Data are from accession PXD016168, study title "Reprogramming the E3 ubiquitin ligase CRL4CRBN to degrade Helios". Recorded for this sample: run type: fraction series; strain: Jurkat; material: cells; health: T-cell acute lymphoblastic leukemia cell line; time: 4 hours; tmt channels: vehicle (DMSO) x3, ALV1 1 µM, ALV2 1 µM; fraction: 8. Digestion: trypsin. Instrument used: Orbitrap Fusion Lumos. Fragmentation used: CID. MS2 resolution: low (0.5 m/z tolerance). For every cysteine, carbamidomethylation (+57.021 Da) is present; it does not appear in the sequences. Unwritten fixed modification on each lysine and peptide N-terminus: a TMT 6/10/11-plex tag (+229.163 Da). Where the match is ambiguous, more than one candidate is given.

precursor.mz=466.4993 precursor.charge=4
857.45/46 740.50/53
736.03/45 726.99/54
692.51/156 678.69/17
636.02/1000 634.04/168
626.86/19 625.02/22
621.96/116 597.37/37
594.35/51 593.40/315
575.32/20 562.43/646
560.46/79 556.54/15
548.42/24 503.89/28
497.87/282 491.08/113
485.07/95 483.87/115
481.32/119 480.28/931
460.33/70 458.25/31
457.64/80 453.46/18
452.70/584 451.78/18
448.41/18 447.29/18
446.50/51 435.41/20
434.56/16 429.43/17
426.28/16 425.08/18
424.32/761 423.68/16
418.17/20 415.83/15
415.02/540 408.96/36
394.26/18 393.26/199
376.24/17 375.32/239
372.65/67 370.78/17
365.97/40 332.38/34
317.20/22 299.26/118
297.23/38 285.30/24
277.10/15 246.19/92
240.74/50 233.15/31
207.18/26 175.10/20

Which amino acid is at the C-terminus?
Arginine (R).

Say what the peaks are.
246.19 -> y2+ +AR, 393.26 -> y3+ +F, 480.28 -> y4+ +S, 240.74 -> y4++, 593.40 -> y5+ +I, 297.23 -> y5++, 740.50 -> y6+ +F, 503.89 -> y8++ +HE, 560.46 -> y9++ +I, 634.04 -> y10++ +F, 460.33 -> b2+ +TE, 597.37 -> b3+ +H, 299.26 -> b3++, 857.45 -> b5+ +FI, 497.87 -> b6++ +H, 562.43 -> b7++ +E, 636.02 -> b8++ +F, 424.32 -> b8+++, 692.51 -> b9++ +I, 736.03 -> b10++ +S, 491.08 -> b10+++, 575.32 -> y5-H2O+, 625.02 -> y10-H2O++, 726.99 -> b10-H2O++, 375.32 -> y3-H2O+ or b7+++, 394.26 -> y3+ isotope, 481.32 -> y4+ isotope, 594.35 -> y5+ isotope

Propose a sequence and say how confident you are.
{"TEHFIHEFISFAR": 0.99}